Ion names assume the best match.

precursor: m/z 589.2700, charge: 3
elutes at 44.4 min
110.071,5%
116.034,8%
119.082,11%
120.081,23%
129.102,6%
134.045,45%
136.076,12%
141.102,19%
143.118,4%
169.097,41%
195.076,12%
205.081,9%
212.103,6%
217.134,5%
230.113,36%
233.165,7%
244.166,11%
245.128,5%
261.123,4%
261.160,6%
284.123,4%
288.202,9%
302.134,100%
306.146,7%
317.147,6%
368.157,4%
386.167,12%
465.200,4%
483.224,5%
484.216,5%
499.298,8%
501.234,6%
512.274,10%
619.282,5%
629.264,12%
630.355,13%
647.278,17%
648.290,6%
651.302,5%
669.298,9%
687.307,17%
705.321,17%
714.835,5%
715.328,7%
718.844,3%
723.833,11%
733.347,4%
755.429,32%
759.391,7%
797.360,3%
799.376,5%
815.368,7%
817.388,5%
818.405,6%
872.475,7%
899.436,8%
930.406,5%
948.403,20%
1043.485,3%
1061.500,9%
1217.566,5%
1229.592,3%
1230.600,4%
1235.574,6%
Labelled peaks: 134.045 -> y1 +D; 205.081 -> y2 +A; 302.134 -> y3 +P; 465.200 -> y4 +Y; 948.403 -> y9; 1061.500 -> y10 +I; 230.113 -> b2 +TQ; 317.147 -> b3 +S; 501.234 -> b5 +SP; 648.290 -> b6 +F; 705.321 -> b7 +G; 818.405 -> b8 +I; 651.302 -> b13^2; 116.034 -> y1-18; 284.123 -> y3-18; 930.406 -> y9-18; 1043.485 -> y10-18; 212.103 -> b2-18; 386.167 -> b4-18; 483.224 -> b5-18; 687.307 -> b7-18; 723.833 -> b14-18^2; 141.102 -> internal PA-28; 169.097 -> internal PA; 217.134 -> internal PF-28; 245.128 -> internal PF; 261.123 -> internal YP; 110.071 -> H immonium; 120.081 -> F immonium; 136.076 -> Y immonium
Ranked matches:
* TQSSPFGIGTSHTYPAD (prob. 99%)
Theoretical neutral mass: 1764.7955 Da; Intensity explained: 63%; Protein's organism: Homo sapiens; Order taken from the database: T1-Q2, S4-P5, G9-T13

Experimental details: Species of origin: Homo sapiens. Precursors were fragmented using HCD.